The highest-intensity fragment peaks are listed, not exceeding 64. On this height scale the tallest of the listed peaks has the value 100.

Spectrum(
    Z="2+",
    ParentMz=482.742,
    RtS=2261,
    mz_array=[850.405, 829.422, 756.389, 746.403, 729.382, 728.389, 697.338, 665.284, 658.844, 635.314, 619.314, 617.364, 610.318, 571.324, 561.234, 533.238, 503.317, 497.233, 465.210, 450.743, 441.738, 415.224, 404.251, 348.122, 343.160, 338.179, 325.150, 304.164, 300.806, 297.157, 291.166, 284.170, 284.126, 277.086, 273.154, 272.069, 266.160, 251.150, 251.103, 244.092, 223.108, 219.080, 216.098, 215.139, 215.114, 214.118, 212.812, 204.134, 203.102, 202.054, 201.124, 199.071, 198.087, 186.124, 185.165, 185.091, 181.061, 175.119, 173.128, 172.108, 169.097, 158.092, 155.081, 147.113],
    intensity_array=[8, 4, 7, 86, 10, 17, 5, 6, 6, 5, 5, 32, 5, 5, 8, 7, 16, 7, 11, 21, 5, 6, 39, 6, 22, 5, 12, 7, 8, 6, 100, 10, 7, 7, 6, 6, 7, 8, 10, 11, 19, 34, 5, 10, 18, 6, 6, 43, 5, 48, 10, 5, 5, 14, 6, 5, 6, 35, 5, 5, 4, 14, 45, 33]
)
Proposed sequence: AM(+15.99)ENVLSGK, very strong, 99%
Mods: oxidation on M2; Monoisotopic mass: 963.4695 Da; Bonds covered: 7 of 8; Taxon: Rattus norvegicus; Order taken from the database: A1-M2
Fragment matches:
147.113 y1
204.134 y2
291.166 y3
404.251 y4
503.317 y5
617.364 y6
746.403 y7
219.080 b2
348.122 b3
561.234 b5
186.124 y2-18
273.154 y3-18
728.389 y7-18
729.382 y7-17
155.081 b2-64
284.126 b3-64
497.233 b5-64
610.318 b6-64
533.238 a5
450.743 parent-64^2+
173.128 internal LS-28
201.124 internal LS
214.118 internal NV
216.098 internal EN-28
244.092 internal EN
277.086 internal M(+15.99)E
325.150 internal ENV-18
343.160 internal ENV

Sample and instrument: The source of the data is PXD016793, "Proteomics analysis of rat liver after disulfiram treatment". Sample from Rattus norvegicus. The study asks how long-term dietary disulfiram changes the liver proteome in relation to its anti-obesity effects. Male Sprague-Dawley rats were fed standard diet alone or supplemented with a low or high dose of disulfiram for 12 weeks (8 per group). Livers were analysed by label-free proteomics. Recorded for this sample: strain: Sprague-Dawley; material: liver; treatment: disulfiram; dose: 100 mg/kg body weight; medium: standard diet; time: 12 weeks. Digestion was done with trypsin. Acquisition details: instrument Q Exactive, fragmentation HCD.